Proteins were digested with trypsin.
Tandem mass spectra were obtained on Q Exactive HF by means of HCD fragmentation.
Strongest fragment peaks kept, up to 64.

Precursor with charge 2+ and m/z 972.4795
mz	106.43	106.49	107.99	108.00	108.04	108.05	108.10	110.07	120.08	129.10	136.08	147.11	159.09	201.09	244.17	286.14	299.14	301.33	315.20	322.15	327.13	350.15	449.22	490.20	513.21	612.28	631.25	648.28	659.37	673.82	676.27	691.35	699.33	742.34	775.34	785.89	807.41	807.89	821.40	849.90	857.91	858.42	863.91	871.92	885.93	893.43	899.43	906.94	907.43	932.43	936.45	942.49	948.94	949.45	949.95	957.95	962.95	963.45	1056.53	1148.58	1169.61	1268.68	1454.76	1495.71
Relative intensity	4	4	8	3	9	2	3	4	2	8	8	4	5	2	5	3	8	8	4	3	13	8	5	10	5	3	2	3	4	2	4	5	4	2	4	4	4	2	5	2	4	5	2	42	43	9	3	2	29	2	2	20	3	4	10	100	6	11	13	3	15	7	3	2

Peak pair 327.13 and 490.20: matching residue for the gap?
Measured gap 163.07 versus residue mass 163.06: a match to tyrosine (Y).

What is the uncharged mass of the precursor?
(m/z − 1.00728) × 2 = 1942.944 Da.

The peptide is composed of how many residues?
A total of 17 residues.

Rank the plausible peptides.
YYYWVINPADSSGIAPK
Posterior probability: 0.99

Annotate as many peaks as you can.
129.10: y1-H2O | 136.08: Y immonium | 147.11: y1 | 159.09: W immonium | 244.17: y2 | 299.14: a2 | 315.20: y3 | 327.13: b2 | 449.22: int. YWV | 490.20: b3 | 513.21: int. YYW | 612.28: int. YYWV | 659.37: y7 | 775.34: b5 | 942.49: y10 | 1056.53: y11 | 1169.61: y12 | 1268.68: y13 | 1454.76: y14